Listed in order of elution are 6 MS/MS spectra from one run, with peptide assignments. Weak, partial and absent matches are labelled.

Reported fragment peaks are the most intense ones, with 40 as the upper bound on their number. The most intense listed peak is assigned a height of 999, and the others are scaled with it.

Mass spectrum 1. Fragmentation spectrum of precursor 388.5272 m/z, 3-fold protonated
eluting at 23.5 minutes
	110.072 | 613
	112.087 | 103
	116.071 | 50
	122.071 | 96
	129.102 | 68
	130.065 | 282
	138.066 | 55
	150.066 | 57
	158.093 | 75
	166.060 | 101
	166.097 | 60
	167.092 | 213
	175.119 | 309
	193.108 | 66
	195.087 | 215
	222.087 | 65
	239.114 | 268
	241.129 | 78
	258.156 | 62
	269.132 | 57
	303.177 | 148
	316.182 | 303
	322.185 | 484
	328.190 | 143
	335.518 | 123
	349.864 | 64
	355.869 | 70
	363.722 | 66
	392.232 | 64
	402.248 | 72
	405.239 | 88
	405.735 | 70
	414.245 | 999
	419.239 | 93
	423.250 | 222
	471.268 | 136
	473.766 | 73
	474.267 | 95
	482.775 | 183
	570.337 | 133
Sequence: THTRVS[Phospho]VQR - confident, 98%
Peak labels: y1 at 175.119; y2 at 303.177; y3 at 402.248; b2 at 239.114; y1-17 at 158.093; y4-98 at 471.268; y5-98 at 570.337; y6-98^2 at 363.722; y7-98^2 at 414.245; y8-98^2 at 482.775; precursor-98^3 at 355.869; int. TR at 258.156; imm. H at 110.072; imm. R-17 at 112.087

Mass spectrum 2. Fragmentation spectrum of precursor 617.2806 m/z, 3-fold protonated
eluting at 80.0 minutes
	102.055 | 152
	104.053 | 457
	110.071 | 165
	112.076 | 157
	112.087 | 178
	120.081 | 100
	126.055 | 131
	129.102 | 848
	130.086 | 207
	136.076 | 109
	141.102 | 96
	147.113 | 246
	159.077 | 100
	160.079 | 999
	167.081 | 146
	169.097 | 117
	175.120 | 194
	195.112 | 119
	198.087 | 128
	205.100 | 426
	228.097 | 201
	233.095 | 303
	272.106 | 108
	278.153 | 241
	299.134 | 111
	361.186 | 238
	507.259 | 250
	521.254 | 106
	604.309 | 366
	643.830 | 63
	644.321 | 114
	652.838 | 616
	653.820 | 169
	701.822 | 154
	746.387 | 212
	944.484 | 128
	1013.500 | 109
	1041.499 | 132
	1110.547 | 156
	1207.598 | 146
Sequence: MTGSAPPPS[Phospho]PTPNKEMK - confident, 98%
Peak labels: y1 at 147.113; y2 at 278.153; y6 at 746.387; y8 at 944.484; y12^2 at 701.822; b2 at 233.095; y1-18 at 129.102; y1-17 at 130.086; y9-98 at 1013.500; y9-98^2 at 507.259; y11-98^2 at 604.309; y12-98^2 at 652.838; b3-18 at 272.106; a2 at 205.100; int. AP-28 at 141.102; int. TG at 159.077; int. AP at 169.097; int. PP at 195.112; imm. E at 102.055; imm. M at 104.053

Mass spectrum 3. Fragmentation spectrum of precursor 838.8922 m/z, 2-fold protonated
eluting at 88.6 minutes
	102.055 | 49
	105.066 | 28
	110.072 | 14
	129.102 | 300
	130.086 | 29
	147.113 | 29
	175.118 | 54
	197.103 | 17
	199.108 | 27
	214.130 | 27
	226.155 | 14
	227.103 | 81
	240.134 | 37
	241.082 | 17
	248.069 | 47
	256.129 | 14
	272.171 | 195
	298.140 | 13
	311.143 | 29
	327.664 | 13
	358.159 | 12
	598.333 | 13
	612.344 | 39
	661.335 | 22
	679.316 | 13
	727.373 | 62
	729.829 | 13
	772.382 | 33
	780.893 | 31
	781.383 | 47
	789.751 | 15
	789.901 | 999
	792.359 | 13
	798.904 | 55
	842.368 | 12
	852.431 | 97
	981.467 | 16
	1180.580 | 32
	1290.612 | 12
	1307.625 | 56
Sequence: GRNAPAAVDEGSIS[Phospho]PR - likely, 75%; GRNAPAAVDEGS[Phospho]ISPR - unlikely, 10%
These differ only in where the modification sits.
Peak labels under the best match: y1 at 175.118; y2 at 272.171; b2 at 214.130; b9 at 852.431; b10 at 981.467; y6-98 at 598.333; y7-98 at 727.373; b2-17 at 197.103; b3-17 at 311.143; b14-98 at 1307.625; precursor-98^2 at 789.901; int. APA at 240.134; imm. E at 102.055

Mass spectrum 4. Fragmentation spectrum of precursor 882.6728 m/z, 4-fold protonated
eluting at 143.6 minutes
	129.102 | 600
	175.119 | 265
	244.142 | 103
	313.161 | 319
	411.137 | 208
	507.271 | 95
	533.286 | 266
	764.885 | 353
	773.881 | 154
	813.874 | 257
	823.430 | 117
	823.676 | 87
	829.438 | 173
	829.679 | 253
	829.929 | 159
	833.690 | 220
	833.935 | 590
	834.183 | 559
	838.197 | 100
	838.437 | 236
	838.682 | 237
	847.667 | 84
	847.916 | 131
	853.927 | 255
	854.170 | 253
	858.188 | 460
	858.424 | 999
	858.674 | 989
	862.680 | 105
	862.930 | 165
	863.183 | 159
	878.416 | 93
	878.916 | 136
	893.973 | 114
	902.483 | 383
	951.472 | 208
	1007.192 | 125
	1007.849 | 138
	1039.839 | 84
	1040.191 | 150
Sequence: SRS[Phospho]PITTNHRPSPDPEQRPLRS[Phospho]PLDNMIR - possible, 55%
Peak labels: y1 at 175.119; y4 at 533.286; y13^2 at 838.437; y15^2 at 951.472; y26^3 at 1039.839; b2 at 244.142; b3 at 411.137; b14^2 at 813.874; y15-98^2 at 902.483; b3-98 at 313.161; b14-98^2 at 764.885; precursor-98^4 at 858.188; precursor-17^4 at 878.416

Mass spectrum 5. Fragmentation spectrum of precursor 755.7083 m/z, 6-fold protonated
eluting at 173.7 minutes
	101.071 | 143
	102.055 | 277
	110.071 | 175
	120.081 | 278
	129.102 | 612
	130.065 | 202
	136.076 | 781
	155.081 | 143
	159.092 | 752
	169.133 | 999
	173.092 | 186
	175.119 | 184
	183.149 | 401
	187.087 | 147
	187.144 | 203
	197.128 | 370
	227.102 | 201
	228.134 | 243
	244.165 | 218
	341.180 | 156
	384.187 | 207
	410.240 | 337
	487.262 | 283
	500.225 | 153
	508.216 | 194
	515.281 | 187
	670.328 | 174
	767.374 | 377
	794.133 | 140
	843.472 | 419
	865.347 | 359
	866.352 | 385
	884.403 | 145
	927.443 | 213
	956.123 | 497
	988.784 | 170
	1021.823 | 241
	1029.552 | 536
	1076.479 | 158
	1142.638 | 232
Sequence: LIRPEYAWIVQPVSGAVYDRPGAS[Phospho]PKRNHDGEC[Carbamidomethyl]TAAPTNR - unlikely, 25%; LIRPEYAWIVQPVSGAVY[Phospho]DRPGASPKRNHDGEC[Carbamidomethyl]TAAPTNR - unlikely, 20%; LIRPEYAWIVQPVS[Phospho]GAVYDRPGASPKRNHDGEC[Carbamidomethyl]TAAPTNR - unlikely, 10%
These differ only in where the modification sits.
Peak labels under the best match: y1 at 175.119; y4 at 487.262; y10 at 1076.479; y27^3 at 988.784; b7 at 843.472; b8 at 1029.552; b8^2 at 515.281; b9 at 1142.638; int. GAV at 228.134; int. PVSG at 341.180; int. APTN at 384.187; imm. Q at 101.071; imm. E at 102.055; imm. H at 110.071; imm. Y at 136.076; imm. W at 159.092

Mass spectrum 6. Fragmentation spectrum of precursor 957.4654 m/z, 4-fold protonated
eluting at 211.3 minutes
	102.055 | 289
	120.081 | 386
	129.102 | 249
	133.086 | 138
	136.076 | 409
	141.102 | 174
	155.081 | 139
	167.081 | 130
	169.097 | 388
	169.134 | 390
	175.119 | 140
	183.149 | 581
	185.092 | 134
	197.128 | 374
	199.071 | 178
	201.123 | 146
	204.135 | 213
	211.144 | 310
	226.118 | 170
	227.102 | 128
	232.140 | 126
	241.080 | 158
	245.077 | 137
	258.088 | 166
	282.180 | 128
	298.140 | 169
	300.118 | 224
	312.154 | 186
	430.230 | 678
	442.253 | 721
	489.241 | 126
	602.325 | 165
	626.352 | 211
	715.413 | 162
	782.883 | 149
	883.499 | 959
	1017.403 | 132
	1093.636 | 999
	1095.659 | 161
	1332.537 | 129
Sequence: VSEPGTSSQQSDEILSES[Phospho]PSPSDPVLPLPALIQEGR - unlikely, 20%; VSEPGTSSQQSDEILSESPS[Phospho]PSDPVLPLPALIQEGR - unlikely, 15%; VS[Phospho]EPGTSSQQSDEILSESPSPSDPVLPLPALIQEGR - unlikely, 10%; VSEPGTSSQQSDEILS[Phospho]ESPSPSDPVLPLPALIQEGR - unlikely, 5%
These differ only in where the modification sits.
Peak labels under the best match: y1 at 175.119; y2 at 232.140; y4 at 489.241; y5 at 602.325; y6 at 715.413; y8 at 883.499; y8^2 at 442.253; y10 at 1093.636; b2-18 at 169.097; b3-18 at 298.140; int. LPA at 282.180; int. PSD at 300.118; int. DPV at 312.154; imm. E at 102.055

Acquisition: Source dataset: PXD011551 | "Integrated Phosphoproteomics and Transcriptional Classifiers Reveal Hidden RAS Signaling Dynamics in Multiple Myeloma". The sample derives from Homo sapiens. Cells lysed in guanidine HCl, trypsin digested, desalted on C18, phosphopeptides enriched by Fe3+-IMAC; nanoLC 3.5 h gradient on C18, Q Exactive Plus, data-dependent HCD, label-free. Recorded for this sample: health: multiple myeloma; strain: AMO-1; extract: phosphopeptide enrichment (Fe3+-IMAC). The digesting enzyme was trypsin. Mass spectrometer: Q Exactive Plus. Fragmentation method: HCD.